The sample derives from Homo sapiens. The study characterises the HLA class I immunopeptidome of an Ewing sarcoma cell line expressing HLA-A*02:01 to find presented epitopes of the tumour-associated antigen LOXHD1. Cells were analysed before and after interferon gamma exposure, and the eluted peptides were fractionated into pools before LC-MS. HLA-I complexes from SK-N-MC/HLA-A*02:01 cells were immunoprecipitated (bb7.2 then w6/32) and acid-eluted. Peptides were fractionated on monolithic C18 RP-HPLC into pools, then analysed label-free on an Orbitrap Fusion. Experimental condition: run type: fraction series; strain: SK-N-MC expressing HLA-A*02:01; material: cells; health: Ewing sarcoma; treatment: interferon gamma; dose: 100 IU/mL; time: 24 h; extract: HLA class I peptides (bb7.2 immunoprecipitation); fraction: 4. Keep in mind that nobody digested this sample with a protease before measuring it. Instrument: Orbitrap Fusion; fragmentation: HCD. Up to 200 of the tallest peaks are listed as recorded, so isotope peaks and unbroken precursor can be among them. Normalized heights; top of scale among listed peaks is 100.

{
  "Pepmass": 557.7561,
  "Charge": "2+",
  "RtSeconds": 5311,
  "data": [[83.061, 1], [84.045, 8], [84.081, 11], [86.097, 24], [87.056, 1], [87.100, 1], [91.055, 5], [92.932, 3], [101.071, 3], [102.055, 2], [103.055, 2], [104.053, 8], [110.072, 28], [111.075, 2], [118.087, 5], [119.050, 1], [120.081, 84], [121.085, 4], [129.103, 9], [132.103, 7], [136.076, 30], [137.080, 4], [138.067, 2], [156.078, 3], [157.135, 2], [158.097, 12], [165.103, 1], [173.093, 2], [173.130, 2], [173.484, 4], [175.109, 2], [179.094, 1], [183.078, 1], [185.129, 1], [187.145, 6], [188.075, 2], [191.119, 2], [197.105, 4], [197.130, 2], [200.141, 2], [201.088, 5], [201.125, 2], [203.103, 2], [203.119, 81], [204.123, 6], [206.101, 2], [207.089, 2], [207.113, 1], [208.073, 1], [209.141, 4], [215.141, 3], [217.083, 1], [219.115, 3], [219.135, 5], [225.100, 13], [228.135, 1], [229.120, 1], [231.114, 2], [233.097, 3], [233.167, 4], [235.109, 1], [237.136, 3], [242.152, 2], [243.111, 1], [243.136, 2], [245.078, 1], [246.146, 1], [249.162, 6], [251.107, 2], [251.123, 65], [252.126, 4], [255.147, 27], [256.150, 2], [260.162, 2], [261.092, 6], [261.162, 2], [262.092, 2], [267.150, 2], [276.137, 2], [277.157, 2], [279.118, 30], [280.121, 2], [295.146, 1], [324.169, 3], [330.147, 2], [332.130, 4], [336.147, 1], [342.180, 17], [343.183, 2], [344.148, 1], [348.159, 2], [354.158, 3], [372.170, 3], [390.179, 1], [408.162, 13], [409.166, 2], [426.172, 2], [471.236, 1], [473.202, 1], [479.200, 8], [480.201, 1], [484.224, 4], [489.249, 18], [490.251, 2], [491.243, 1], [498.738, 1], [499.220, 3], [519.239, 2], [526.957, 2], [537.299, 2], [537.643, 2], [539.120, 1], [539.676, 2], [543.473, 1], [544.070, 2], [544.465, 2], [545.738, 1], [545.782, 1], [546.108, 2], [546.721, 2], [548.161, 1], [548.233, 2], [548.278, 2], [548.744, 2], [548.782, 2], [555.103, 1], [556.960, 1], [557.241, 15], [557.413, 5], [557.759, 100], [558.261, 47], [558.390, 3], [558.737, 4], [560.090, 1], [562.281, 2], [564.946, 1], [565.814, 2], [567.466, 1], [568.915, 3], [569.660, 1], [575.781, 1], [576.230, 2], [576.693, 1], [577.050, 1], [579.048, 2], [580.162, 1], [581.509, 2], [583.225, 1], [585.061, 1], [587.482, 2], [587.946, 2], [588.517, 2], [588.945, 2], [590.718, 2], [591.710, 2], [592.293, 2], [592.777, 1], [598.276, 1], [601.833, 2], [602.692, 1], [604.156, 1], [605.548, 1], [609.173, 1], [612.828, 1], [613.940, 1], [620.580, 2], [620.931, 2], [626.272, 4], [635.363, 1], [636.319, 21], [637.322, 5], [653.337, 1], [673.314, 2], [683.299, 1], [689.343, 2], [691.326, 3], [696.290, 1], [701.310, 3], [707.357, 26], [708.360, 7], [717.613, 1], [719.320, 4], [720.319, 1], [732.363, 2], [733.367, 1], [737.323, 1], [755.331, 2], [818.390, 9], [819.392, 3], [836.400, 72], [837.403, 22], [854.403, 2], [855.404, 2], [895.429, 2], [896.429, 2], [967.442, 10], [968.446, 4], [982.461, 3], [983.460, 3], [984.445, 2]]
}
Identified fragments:
* 557.759 = precursor++
* 120.081 = Imm-F
* 836.400 = y7
* 251.123 = a2
* 558.261 = precursor++ iso1
* 279.118 = b2
* 110.072 = Imm-H
* 255.147 = y2
* 707.357 = y6
* 837.403 = y7 iso1
* 636.319 = y5
* 489.249 = y4
* 342.180 = y3
* 225.100 = int SH
* 408.162 = b3
* 967.442 = y8
* 818.390 = y7-H2O
* 479.200 = b4
* 104.053 = Imm-M
* 84.045 = Imm-E-H2O
* 708.360 = y6 iso1
* 261.092 = int ME
* 201.088 = int EA
* 118.087 = y1
* 637.322 = y5 iso1
* 197.105 = int SH-CO
* 252.126 = a2 iso1
* 626.272 = b5
* 968.446 = y8 iso1
* 121.085 = Imm-F iso1
* 332.130 = int MEA
* 484.224 = y8++
* 219.115 = int AF
* 499.220 = b8++
* 819.392 = y7-H2O iso1
* 354.158 = int FSH-H2O
* 372.170 = int FSH
* 233.097 = int ME-CO
* 324.169 = y3-H2O
* 237.136 = y2-H2O
* 490.251 = y4 iso1
* 102.055 = Imm-E
* 173.093 = int EA-CO
* 348.159 = int EAF
* 191.119 = int AF-CO
* 280.121 = b2 iso1
* 409.166 = b3 iso1
* 519.239 = int FFSH
* 343.183 = y3 iso1
* 755.331 = b6-H2O
* 207.089 = int SH-H2O
* 689.343 = y6-H2O
* 330.147 = int EAF-H2O
* 267.150 = int FF-CO
* 256.150 = y2 iso1
* 111.075 = Imm-H iso1
* 183.078 = int EA-H2O
* 207.113 = int FS-CO
* 235.109 = int FS
* 295.146 = int FF
* 471.236 = y4-H2O
* 480.201 = b4 iso1
* 598.276 = a5
Possible peptides:
* FMEAFFSHV 99%
PTMs: none
Formula: C54H71N11O13S
Cleavages seen: 8 of 8
From protein: Leucine-rich repeat-containing protein 41 (LRRC41, Q15345)
Residues: 128-136
Taxon: Homo sapiens
Order not shown by the fragments: none